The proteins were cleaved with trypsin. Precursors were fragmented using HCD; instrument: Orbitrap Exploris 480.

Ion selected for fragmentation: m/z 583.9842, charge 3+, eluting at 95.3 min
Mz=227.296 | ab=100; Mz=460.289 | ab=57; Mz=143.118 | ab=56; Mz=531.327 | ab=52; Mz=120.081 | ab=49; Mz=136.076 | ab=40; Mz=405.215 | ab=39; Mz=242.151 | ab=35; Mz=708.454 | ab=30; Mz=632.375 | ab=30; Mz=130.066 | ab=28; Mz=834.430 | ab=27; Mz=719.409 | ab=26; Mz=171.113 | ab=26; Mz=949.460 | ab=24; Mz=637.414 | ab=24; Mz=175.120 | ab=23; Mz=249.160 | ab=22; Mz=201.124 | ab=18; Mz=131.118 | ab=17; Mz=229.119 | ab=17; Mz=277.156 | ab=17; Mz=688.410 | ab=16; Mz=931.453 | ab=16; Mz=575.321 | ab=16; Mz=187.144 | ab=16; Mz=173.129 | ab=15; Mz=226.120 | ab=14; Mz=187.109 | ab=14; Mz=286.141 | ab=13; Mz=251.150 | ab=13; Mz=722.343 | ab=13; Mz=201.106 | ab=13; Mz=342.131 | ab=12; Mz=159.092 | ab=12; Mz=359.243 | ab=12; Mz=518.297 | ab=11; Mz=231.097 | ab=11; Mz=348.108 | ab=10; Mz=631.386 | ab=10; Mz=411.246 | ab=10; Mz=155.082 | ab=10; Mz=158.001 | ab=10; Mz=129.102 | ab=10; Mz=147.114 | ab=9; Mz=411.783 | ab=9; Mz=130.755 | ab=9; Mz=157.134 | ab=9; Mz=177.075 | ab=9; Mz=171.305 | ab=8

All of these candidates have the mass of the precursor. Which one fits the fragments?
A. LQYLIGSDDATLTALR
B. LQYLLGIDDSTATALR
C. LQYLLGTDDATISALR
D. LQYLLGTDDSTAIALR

Choose B, LQYLLGIDDSTATALR. Matched b and y fragment ions: 8 for A, 13 for B, 7 for C and 7 for D.

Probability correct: 99%
Assigned peaks: y4 at 460.289, y5 at 531.327, Imm-Y at 136.076, b3 at 405.215, b2 at 242.151, y6 at 632.375, y8 at 834.430, y7 at 719.409, y9 at 949.460, y1 at 175.120, b6 at 688.410, y9-H2O at 931.453, int. GID at 286.141, y3 at 359.243, b4 at 518.297, b5 at 631.386